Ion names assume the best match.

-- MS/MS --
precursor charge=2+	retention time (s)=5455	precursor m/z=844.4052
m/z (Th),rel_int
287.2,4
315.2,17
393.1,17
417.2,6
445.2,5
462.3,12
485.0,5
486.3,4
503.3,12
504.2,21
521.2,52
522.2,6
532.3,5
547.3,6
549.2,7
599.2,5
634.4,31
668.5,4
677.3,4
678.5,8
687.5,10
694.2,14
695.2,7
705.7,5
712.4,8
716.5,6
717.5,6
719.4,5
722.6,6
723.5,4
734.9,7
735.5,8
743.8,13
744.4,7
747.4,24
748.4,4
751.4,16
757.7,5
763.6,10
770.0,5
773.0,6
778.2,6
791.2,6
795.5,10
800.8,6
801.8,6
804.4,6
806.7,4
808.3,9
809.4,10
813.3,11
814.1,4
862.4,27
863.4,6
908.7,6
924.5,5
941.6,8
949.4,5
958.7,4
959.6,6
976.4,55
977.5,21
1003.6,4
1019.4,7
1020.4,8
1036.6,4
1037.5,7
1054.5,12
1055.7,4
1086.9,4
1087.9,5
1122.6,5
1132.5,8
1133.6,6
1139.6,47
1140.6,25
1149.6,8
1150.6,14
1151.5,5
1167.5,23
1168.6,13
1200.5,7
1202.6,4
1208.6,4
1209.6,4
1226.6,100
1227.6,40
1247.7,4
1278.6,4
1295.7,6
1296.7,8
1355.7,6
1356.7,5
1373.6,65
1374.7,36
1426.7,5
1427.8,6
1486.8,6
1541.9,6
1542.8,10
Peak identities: 393.1 [y3+]; 521.2 [y4+]; 634.4 [y5+]; 747.4 [y6+]; 862.4 [y7+]; 976.4 [y8+]; 1139.6 [y9+]; 1226.6 [y10+]; 1373.6 [y11+]; 687.5 [y11++]; 1486.8 [y12+]; 743.8 [y12++]; 315.2 [b3+]; 462.3 [b4+]; 549.2 [b5+]; 712.4 [b6+]; 1054.5 [b9+]; 1167.5 [b10+]; 1295.7 [b11+]; 1426.7 [b12+]; 503.3 [y4-H2O+]; 504.2 [y4-NH3+]; 1208.6 [y10-H2O+]; 1355.7 [y11-H2O+]; 445.2 [b4-NH3+]; 532.3 [b5-NH3+]; 694.2 [b6-H2O+]; 808.3 [b7-H2O+]; 1037.5 [b9-NH3+]; 1149.6 [b10-H2O+]; 1150.6 [b10-NH3+]; 1278.6 [b11-NH3+]; 287.2 [a3+]; 522.2 [y4+ isotope]; 748.4 [y6+ isotope]; 863.4 [y7+ isotope]; 977.5 [y8+ isotope]; 1055.7 [b9+ isotope]; 1140.6 [y9+ isotope]; 1151.5 [b10-NH3+ isotope]; 1168.6 [b10+ isotope]; 1209.6 [y10-H2O+ isotope]; 1227.6 [y10+ isotope]; 1356.7 [y11-H2O+ isotope]; 1374.7 [y11+ isotope]
Suggested sequence: SNIFSYNDLIQMDK
Conf.: 99%
PTMs: none
Precursor mass error: +2.1 ppm
Explained intensity: 71%
Bond coverage: 11 of 13
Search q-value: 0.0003
Protein's organism: Mesomycoplasma hyopneumoniae
Order taken from the database: S1-N2, D13-K14

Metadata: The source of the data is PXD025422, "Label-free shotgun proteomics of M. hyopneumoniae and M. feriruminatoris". Species in the dataset: Mesomycoplasma hyopneumoniae 232 and Mycoplasma feriruminatoris. Sample conditions: strain: 232; material: cells; medium: Hayflick medium without glucose with 0.5% sodium pyruvate; time: 48 h growth. Protease for the digest: trypsin. Fragmentation: CID; instrument: LTQ Orbitrap Velos. Fragment masses are of low resolution, good to about 0.5 m/z.